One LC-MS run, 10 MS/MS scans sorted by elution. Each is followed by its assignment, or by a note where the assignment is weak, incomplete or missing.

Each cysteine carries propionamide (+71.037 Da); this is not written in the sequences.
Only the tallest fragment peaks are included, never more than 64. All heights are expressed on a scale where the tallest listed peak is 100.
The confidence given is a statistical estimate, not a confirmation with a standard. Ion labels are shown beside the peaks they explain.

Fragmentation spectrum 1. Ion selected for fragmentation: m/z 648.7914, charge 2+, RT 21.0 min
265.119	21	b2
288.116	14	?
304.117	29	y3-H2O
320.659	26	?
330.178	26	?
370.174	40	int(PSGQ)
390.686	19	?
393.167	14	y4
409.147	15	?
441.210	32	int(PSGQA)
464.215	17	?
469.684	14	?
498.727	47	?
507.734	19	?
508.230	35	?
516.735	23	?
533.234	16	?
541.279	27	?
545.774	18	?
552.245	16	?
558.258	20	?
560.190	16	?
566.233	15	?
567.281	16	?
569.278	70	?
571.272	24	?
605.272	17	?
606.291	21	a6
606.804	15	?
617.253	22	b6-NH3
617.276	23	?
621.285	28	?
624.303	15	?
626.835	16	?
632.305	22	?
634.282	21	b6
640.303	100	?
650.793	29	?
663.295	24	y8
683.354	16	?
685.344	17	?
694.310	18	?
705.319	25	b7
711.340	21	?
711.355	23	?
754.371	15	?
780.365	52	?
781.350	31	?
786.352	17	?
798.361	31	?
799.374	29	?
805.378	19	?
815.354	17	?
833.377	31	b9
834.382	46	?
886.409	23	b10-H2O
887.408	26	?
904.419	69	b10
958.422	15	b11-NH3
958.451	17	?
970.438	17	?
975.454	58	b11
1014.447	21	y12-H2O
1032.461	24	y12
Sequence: YTPSGQAGAAASES (0.80); something unlisted (0.20)

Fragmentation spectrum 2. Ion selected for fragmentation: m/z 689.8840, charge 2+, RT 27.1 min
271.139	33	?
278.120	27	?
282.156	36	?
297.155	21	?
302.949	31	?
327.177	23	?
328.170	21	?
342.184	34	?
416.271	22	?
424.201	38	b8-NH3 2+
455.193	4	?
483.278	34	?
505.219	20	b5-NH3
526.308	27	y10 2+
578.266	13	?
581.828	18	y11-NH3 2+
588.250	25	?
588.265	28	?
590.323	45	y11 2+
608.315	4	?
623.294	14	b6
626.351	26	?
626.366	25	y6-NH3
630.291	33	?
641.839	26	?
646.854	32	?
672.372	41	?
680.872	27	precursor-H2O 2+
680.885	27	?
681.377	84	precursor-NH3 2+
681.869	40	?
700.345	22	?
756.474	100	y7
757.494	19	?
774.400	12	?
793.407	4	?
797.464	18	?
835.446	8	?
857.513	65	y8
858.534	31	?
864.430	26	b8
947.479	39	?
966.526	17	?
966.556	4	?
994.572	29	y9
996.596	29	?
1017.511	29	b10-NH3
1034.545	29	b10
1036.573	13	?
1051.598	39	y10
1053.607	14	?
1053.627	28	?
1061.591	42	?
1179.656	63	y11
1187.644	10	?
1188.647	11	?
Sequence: QAQGHTLQVAGLR (0.99)
Modified residues: none
Calculated monoisotopic mass: 1377.7477 Da
Cleavages seen: 7 of 12

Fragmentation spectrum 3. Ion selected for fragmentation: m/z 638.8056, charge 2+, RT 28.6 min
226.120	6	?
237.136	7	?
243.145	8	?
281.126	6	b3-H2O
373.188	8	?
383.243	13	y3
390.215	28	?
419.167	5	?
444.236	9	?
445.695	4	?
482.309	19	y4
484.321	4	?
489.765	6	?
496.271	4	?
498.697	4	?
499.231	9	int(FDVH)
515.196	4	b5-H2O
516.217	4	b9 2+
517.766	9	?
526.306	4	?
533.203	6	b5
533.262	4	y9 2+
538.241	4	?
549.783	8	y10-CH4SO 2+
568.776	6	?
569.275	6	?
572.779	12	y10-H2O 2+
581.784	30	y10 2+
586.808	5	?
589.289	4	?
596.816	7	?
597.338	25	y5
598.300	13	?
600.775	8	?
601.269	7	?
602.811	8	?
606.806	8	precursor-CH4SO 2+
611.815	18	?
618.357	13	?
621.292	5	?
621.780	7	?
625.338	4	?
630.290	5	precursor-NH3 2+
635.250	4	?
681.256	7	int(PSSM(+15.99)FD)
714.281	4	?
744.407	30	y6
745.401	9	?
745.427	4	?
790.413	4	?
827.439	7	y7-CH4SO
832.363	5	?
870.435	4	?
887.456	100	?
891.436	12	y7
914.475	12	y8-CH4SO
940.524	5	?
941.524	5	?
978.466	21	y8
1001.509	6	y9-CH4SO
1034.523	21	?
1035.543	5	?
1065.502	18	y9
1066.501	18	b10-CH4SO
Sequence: NPSSM(+15.99)FDVHVK (0.99)
Modified residues: oxidation on M5
Calculated monoisotopic mass: 1275.5918 Da
Cleavages seen: 9 of 10

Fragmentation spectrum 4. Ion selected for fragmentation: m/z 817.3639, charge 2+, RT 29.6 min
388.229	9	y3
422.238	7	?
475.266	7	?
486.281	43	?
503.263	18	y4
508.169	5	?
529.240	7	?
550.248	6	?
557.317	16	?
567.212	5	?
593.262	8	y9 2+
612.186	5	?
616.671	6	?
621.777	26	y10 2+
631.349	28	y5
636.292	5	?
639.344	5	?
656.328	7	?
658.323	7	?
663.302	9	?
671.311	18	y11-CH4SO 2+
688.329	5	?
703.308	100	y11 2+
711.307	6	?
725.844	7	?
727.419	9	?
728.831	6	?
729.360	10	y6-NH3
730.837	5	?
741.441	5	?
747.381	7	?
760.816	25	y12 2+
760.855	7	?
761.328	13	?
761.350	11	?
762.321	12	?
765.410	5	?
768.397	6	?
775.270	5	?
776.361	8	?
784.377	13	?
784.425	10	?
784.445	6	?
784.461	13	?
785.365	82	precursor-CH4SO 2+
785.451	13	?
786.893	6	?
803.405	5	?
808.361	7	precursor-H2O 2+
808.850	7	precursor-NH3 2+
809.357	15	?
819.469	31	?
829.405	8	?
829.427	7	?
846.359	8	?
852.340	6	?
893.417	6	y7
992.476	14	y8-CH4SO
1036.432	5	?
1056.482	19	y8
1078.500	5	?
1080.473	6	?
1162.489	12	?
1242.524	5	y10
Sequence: IDYGEYM(+15.99)DKN(+0.98)NVR (0.95)
Modified residues: oxidation on M7 and deamidation on N10
Calculated monoisotopic mass: 1632.7090 Da
Cleavages seen: 9 of 12

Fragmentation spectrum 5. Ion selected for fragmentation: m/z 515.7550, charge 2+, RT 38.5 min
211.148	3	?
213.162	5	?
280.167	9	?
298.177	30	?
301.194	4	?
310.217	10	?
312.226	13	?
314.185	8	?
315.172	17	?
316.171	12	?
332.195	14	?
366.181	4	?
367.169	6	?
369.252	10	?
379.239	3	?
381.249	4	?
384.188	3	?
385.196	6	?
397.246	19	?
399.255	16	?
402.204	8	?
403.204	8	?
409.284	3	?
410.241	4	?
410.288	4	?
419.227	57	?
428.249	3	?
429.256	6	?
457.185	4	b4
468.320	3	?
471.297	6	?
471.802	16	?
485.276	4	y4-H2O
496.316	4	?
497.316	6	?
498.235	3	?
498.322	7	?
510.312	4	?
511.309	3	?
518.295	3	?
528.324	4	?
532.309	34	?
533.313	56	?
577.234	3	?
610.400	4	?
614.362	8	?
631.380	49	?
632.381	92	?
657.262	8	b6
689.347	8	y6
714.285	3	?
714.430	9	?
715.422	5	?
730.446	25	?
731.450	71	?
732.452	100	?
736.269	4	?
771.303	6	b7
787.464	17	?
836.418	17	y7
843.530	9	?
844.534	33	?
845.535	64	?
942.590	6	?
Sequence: GHFDAENIK (0.70); something unlisted (0.30)

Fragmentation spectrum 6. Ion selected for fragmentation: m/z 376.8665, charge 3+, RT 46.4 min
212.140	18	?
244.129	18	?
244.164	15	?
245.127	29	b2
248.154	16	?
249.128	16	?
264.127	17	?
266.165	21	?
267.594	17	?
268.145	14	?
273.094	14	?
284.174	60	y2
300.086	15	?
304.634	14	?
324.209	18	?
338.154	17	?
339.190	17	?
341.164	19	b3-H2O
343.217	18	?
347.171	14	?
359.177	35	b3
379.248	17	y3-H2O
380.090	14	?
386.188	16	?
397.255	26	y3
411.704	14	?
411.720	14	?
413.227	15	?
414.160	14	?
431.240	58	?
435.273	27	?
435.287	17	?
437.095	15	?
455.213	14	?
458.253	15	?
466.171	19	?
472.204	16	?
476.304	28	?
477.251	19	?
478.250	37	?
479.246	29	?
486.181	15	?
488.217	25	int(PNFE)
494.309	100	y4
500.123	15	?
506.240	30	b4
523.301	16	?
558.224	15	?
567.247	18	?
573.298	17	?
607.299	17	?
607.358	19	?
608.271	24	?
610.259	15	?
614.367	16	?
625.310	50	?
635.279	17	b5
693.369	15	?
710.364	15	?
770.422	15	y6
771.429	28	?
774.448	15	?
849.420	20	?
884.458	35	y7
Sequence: FPNFEPLHK (0.98)
Modified residues: none
Calculated monoisotopic mass: 1127.5764 Da
Cleavages seen: 6 of 8

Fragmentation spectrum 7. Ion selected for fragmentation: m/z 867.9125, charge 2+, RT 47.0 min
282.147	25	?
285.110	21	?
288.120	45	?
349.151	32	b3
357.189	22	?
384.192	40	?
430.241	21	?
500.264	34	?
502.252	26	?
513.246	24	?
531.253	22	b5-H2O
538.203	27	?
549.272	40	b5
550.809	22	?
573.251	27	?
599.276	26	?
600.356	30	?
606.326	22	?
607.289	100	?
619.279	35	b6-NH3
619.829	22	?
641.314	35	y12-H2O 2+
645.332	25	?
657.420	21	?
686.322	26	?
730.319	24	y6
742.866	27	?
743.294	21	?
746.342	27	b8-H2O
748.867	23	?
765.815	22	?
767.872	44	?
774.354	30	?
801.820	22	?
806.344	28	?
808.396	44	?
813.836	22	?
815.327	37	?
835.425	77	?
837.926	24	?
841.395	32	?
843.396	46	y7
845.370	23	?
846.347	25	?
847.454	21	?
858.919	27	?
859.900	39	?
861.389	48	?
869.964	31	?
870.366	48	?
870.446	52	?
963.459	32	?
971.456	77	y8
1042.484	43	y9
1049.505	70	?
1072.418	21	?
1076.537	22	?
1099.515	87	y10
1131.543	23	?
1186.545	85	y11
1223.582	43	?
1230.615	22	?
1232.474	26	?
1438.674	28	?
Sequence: SNFSLSGAQIDDNNPR (0.99)
Modified residues: none
Calculated monoisotopic mass: 1733.7969 Da
Cleavages seen: 7 of 15

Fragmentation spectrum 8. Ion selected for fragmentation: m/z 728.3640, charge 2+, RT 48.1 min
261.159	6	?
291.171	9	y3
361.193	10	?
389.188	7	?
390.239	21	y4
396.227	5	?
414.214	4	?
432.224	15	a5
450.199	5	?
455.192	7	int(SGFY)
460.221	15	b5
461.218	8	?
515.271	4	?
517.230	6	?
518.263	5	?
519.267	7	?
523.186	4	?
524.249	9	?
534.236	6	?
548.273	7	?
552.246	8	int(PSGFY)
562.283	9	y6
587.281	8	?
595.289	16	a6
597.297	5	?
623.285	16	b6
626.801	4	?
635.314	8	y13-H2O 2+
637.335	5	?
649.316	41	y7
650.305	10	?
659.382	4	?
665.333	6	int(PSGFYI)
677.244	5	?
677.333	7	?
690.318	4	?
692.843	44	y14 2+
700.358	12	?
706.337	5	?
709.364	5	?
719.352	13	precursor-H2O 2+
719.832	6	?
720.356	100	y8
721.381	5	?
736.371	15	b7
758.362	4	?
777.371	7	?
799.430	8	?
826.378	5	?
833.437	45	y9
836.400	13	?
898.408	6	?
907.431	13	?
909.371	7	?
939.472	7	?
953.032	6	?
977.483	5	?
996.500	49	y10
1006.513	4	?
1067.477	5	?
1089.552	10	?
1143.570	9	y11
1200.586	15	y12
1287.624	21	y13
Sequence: APSGFYIASGDVSGK (0.99)
Modified residues: none
Calculated monoisotopic mass: 1454.7042 Da
Cleavages seen: 11 of 14

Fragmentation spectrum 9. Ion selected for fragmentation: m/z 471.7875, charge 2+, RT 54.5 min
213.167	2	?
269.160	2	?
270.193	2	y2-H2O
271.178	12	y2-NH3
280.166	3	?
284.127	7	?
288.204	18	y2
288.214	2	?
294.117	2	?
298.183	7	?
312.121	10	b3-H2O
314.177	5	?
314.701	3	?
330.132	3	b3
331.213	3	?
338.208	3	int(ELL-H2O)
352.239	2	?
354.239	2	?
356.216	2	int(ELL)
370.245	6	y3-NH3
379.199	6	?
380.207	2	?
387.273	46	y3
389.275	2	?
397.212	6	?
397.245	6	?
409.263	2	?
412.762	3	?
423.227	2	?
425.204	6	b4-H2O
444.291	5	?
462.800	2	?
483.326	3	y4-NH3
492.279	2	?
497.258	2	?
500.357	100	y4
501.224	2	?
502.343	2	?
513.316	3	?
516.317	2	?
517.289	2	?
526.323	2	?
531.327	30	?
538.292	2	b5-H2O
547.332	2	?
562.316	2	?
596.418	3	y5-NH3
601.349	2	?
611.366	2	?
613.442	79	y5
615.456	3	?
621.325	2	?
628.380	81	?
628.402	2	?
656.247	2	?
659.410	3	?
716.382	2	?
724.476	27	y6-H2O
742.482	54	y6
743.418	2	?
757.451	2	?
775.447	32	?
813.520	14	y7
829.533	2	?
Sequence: EAELLVLR (0.99)
Modified residues: none
Calculated monoisotopic mass: 941.5546 Da
Cleavages seen: 6 of 7

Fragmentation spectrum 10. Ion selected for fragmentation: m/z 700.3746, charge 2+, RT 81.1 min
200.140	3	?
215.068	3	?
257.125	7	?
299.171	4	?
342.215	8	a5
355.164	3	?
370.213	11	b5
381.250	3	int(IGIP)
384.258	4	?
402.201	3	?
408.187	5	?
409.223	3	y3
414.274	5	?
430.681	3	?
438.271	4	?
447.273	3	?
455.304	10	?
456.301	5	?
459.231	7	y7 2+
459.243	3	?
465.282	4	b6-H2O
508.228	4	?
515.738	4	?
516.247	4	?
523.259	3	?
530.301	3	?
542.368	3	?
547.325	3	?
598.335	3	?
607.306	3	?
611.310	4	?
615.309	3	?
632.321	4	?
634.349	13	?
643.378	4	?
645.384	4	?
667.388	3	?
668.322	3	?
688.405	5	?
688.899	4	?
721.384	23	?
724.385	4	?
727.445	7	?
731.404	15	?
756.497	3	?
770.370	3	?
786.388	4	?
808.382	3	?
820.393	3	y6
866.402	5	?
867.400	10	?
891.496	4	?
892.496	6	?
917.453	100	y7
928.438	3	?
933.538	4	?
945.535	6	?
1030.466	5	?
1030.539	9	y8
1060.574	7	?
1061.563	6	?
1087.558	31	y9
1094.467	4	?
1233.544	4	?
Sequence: GAAIGIPYFTAYR (0.85); something unlisted (0.15)
Modified residues: none
Calculated monoisotopic mass: 1398.7296 Da
Cleavages seen: 5 of 12

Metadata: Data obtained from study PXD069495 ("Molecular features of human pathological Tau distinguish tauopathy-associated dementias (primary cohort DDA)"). Sample origin: Homo sapiens. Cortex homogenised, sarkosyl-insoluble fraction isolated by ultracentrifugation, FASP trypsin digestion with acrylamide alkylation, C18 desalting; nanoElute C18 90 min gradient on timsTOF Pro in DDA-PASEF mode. The sample: material: cerebral cortex; clinical group: Alzheimer disease; extract: sarkosyl-insoluble fraction. Protein cleavage by trypsin. Source instrument: timsTOF Pro.